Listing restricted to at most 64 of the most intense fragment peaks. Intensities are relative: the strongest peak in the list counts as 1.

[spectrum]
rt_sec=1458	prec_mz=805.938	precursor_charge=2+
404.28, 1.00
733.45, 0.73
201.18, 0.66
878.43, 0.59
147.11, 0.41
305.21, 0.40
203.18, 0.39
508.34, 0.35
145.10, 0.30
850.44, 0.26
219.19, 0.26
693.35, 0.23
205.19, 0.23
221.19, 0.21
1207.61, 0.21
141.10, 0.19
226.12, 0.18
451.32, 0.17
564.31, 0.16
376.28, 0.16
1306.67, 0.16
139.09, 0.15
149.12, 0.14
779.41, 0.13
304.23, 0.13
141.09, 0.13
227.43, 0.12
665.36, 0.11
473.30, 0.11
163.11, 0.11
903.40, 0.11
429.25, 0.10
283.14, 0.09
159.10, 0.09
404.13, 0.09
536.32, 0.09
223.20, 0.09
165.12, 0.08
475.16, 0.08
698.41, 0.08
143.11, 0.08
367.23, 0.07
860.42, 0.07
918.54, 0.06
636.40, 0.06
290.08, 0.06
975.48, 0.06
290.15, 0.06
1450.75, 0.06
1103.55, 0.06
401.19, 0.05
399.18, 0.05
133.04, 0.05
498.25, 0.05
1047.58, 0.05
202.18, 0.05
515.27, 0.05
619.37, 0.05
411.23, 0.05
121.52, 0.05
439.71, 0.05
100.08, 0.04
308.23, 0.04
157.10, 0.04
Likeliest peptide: [+304.2054]-VC[+57.0215]ENAPQGK[+304.2054] (99%)
Formula: C54[13C]14H115N19[15N]2O21S
Share of listed intensity explained: 47%
Measured neutral mass: 1609.861 Da
Residues the ladder does not order: N4-A5
Peak assignments: y1 at 451.32; y2 at 508.34; y3 at 636.40; y4 at 733.45; y4 2+ at 367.23; y6 at 918.54; y7 at 1047.58; y8 at 1207.61; b1 at 404.28; b2 at 564.31; b3 at 693.35; b5 at 878.43; b6 at 975.48; b7 at 1103.55; y3-NH3 at 619.37; b5-H2O at 860.42; a1 at 376.28; a2 at 536.32; a3 at 665.36; a5 at 850.44; internal-PQ at 226.12; internal-C[+57.0215]EN at 404.13; internal-C[+57.0215]ENA at 475.16; imm. C(cam) at 133.04

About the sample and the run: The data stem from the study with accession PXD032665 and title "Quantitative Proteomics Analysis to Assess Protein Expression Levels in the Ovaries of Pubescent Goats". Sample organism: Capra hircus. The sample: strain: Anhui white goat; material: ovary; itraq mix: prepubertal and pubertal ovaries. Proteolysis: trypsin. Acquisition was done on Q Exactive HF.